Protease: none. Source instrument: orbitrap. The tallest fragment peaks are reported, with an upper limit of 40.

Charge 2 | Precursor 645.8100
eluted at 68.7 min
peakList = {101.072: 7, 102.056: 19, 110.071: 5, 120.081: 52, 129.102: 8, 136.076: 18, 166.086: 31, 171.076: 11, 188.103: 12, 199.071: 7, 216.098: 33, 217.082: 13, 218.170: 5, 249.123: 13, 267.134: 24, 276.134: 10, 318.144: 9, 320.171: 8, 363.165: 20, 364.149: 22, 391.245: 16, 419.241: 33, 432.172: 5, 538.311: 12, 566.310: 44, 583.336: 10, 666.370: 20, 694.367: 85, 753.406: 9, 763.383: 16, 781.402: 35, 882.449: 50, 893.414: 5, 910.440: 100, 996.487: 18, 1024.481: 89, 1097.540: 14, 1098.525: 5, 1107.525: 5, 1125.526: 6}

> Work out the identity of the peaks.
mz,ion
166.09,y1 +F
267.13,y2 +T
320.17,b2 +RY
419.24,b3 +V
566.31,b4 +F
694.37,b5 +Q
781.40,b6 +S
910.44,b7 +E
1024.48,b8 +N
1125.53,b9 +T
249.12,y2-H2O
363.17,y3-H2O
364.15,y3-NH3
763.38,b6-H2O
893.41,b7-NH3
1107.53,b9-H2O
391.25,a3
538.31,a4
666.37,a5
753.41,a6
882.45,a7
996.49,a8
1097.54,a9
188.10,internal QS-CO
199.07,internal SE-H2O
216.10,internal QS
217.08,internal SE
276.13,internal FQ
432.17,internal SENT
101.07,imm Q
102.06,imm E
120.08,imm F
136.08,imm Y

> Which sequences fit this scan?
{"RYVFQSENTF": "near certain"}

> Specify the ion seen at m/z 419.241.
Ion b3 is the peak at m/z 419.241: the first 3 residues (RYV), charge 1+.